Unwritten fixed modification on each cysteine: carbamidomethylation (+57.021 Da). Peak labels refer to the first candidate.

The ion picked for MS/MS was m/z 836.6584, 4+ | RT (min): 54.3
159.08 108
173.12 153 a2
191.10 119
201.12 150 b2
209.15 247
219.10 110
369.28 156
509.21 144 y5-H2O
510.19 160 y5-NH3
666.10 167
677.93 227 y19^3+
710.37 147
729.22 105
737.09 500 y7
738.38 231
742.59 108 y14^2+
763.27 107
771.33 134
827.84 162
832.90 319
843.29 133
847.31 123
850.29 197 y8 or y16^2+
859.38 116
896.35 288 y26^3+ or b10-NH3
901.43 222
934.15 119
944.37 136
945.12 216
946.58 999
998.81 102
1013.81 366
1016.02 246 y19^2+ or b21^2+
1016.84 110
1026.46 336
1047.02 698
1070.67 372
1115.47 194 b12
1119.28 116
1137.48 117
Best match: SISVSALPASDSPTPSFSEGLSDTCIPLHASGR
Confidence: 0.90
Mods: only the fixed ones | Backbone bonds with an ion: 5 of 32 | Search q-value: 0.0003 | From protein: Kinase suppressor of Ras 1 (KSR1, Q8IVT5) | Protein positions: 227-259 | Organism: Homo sapiens | Neutral mass: 3342.604 Da

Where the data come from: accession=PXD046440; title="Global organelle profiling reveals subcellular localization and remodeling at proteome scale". Species in the dataset: Homo sapiens and Human coronavirus OC43. The study maps the subcellular location of human proteins by immuno-capture of organelles and subcellular structures from HEK293 cells carrying CRISPR-introduced endogenous tags, followed by mass spectrometry. It also profiles how protein localization changes after infection with coronavirus OC43. A centrifugation-based nuclear/organelle/cytosol fractionation complements the immunoprecipitations. Native immunoprecipitation of endogenously tagged proteins from HEK293 cells, on-bead tryptic digestion; reverse-phase nanoLC (EasyNano 1200) coupled to Orbitrap Fusion Lumos. Sample conditions: strain: HEK293; material: cells. Digestion: trypsin. Instrument: Orbitrap Fusion Lumos, HCD. MS2 resolution: low (0.5 m/z tolerance).